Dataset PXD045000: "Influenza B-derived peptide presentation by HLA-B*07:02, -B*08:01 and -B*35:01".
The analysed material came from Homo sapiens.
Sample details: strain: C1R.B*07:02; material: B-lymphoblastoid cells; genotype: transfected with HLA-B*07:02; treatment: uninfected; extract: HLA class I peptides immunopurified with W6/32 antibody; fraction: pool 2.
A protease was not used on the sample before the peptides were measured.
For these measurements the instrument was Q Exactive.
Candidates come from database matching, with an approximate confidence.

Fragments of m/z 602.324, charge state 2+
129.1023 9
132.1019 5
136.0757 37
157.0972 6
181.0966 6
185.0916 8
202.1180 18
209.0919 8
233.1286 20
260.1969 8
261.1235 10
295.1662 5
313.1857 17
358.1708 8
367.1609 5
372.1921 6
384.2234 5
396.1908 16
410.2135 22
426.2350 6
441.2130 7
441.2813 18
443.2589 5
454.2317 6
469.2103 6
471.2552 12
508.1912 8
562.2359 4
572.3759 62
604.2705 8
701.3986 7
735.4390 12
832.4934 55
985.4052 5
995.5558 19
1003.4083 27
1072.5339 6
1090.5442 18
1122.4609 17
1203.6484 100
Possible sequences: {"(pyro)-QPYPYPSKKL": "high, 99%"}
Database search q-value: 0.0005
Source protein: Thioredoxin-related transmembrane protein 1 (TMX1, Q9H3N1)
Precursor neutral mass: 1202.633 Da
Order not fixed by the main ion series: Q1-P2, P6-K8
Interpreted peaks:
132.1019 → y1+
136.0757 → Y immonium
181.0966 → a2+
209.0919 → b2+
260.1969 → y2+
313.1857 → int(PSK)
441.2130 → a4+
441.2813 → int(PSKK)
469.2103 → b4+
572.3759 → y5+
701.3986 → int(PYPSKK)
735.4390 → y6+
832.4934 → y7+
995.5558 → y8+
1203.6484 → p+